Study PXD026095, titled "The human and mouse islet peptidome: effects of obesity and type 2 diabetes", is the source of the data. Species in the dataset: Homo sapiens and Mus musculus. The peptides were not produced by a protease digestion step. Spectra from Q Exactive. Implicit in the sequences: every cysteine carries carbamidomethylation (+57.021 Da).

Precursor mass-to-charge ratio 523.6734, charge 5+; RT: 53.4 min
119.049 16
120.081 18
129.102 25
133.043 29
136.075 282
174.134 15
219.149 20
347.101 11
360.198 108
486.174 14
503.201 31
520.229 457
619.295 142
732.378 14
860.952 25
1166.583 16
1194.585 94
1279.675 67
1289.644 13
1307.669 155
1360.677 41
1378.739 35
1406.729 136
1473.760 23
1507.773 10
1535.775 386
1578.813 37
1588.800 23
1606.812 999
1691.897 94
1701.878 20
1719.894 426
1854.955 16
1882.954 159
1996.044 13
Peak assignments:
- 174.134: y1 +R-(amid)
- 360.198: y3 +GE
- 520.229: y4 +C
- 619.295: y5 +V
- 732.378: y6 +L
- 1701.878: y15
- 1194.585: b10
- 1307.669: b11 +L
- 1406.729: b12 +V
- 1535.775: b13 +E
- 1606.812: b14 +A
- 1719.894: b15 +L
- 1882.954: b16 +Y
- 1996.044: b17 +L
- 503.201: y4-NH3
- 1289.644: b11-H2O
- 1588.800: b14-H2O
- 219.149: a2
- 1166.583: a10
- 1279.675: a11
- 1378.739: a12
- 1507.773: a13
- 1578.813: a14
- 1691.897: a15
- 1854.955: a16
- 347.101: internal CGE
- 120.081: imm. F
- 133.043: imm. C(cam)
- 136.075: imm. Y
Candidate: FVKQHLCGSHLVEALYLVCGER-(amid)
Reliability: very strong
Theoretical neutral mass: 2613.3308 Da
Matched intensity: 96%
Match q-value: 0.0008
Protein match: Insulin-2 (Ins2, P01326)
Observed mass: 2613.331 Da
Residues whose order the peaks leave open: F1-C7, G8-H10, G20-E21